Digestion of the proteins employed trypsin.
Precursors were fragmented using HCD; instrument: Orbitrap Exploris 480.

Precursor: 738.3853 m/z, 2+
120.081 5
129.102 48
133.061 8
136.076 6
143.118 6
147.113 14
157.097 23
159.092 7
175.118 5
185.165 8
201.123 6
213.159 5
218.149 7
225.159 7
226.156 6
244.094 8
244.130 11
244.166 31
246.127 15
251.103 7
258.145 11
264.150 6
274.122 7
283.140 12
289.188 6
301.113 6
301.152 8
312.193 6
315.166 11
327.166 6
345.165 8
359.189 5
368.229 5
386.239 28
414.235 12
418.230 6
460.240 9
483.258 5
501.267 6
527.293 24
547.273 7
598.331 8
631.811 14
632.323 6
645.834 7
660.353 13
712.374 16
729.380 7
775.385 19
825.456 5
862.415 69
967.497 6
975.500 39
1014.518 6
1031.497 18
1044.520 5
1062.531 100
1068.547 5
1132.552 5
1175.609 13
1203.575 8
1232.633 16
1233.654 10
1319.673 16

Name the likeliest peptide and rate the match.
GVSGLSLSDIEEAAK - 99%

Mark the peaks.
129.102: a2+ | 147.113: y1+ | 157.097: b2+ | 201.123: y2-NH3+ | 218.149: y2+ | 244.130: b3+ | 258.145: internal SGL | 283.140: b4-H2O+ | 289.188: y3+ | 301.152: b4+ | 386.239: a5+ | 414.235: b5+ | 418.230: y4+ | 483.258: b6-H2O+ | 501.267: b6+ | 547.273: y5+ | 660.353: y6+ | 729.380: parent-H2O++ | 775.385: y7+ | 862.415: y8+ | 975.500: y9+ | 1044.520: y10-H2O+ | 1062.531: y10+ | 1175.609: y11+ | 1232.633: y12+ | 1319.673: y13+

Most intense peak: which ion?
It is y10+ at m/z 1062.531: the last 10 residues (SLSDIEEAAK), charge 1+.

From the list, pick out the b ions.
b2, b3, b4, b5 and b6.